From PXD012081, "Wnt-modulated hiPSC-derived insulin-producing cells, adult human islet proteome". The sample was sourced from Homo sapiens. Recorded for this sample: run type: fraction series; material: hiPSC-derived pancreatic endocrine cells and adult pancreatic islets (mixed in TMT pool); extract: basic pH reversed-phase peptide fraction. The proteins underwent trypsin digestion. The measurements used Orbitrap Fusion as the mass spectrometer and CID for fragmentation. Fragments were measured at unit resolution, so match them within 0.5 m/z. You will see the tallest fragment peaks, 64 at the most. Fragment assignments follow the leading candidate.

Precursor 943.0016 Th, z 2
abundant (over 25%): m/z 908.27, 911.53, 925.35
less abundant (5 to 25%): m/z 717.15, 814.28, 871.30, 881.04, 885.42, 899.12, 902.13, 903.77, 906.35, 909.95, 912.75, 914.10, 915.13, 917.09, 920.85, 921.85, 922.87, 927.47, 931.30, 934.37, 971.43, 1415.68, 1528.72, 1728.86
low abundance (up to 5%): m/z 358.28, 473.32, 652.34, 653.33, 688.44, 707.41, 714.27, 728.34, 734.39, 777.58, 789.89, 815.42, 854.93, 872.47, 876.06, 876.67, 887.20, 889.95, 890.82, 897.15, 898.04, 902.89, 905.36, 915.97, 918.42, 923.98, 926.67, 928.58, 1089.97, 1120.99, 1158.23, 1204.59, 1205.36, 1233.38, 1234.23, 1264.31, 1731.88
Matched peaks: 358.28 b1+, 652.34 y5+, 728.34 b4+, 971.43 y8+
Best candidate: [+229.1629]-QIQESVTFASQVYR
Probability correct: 90%
Share of listed intensity explained: 3%
Cleavages seen: 4 of 13
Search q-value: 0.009
Order not fixed by the main ion series: I2-E4, S5-V6, T7-A9, S10-R14